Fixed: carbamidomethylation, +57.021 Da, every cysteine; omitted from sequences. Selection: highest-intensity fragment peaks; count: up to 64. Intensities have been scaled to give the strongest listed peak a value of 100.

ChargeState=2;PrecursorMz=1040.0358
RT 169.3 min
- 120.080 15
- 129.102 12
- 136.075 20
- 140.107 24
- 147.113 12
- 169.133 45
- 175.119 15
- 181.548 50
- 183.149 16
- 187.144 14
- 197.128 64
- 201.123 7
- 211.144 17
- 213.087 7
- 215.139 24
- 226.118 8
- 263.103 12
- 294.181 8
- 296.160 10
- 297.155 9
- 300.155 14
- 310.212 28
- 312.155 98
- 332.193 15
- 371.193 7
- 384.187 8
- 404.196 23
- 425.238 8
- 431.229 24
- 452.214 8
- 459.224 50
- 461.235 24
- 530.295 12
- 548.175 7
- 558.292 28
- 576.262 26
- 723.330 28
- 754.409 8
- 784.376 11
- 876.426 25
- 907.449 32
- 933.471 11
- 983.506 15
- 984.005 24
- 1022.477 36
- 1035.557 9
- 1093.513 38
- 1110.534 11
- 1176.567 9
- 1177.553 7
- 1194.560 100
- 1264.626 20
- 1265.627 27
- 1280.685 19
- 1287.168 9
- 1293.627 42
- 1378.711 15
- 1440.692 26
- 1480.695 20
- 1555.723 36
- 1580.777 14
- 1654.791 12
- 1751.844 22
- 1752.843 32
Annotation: {"Imm-F": 120.08, "y1-H2O": 129.10, "y1": 147.11, "int LP-CO": 183.15, "a2": 187.14, "b2-H2O": 197.13, "y2-NH3": 201.12, "int LP": 211.14, "b2": 215.14, "int DF": 263.10, "int DK[+56.0262]": 300.16, "b3-H2O": 310.21, "int PVD": 312.16, "y3": 332.19, "int ADK[+56.0262]": 371.19, "int LPVD": 425.24, "int PVDF": 459.22, "y4": 461.24, "int PVDFV": 558.29, "y5": 576.26, "y6": 723.33, "y15 2+": 876.43, "y7": 907.45, "y8": 1022.48, "y9": 1093.51, "y10": 1194.56, "y11": 1293.63, "y12": 1440.69, "y13": 1555.72, "y14": 1654.79, "y15": 1751.84, "y15 isotope": 1752.84}
Call: ITLPVDFVTADK[+56.0262]FDENAK
Confidence: 0.90
Modifications: propionylation on K12
Monoisotopic mass: 2078.0572 Da
Precursor mass error: -0.1 ppm
Share of listed intensity explained: 64%
Backbone bonds with an ion: 15 of 17
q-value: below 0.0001
From protein: Phosphoglycerate kinase 1 (PGK1, P00558)
Neutral mass: 2078.057 Da
Residues the ladder does not order: I1-T2, N16-A17

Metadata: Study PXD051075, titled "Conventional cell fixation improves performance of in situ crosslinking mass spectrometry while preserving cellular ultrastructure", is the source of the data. Organisms in this study: Escherichia coli and Homo sapiens. Sample details: strain: A549; material: cells; treatment: 4% formaldehyde fixation; dose: 1 mM labeling reagent; time: 30 min labeling; medium: Ham's F-12K with 10% FBS. The digestion used trypsin. Fragmentation: HCD; instrument: Orbitrap Eclipse.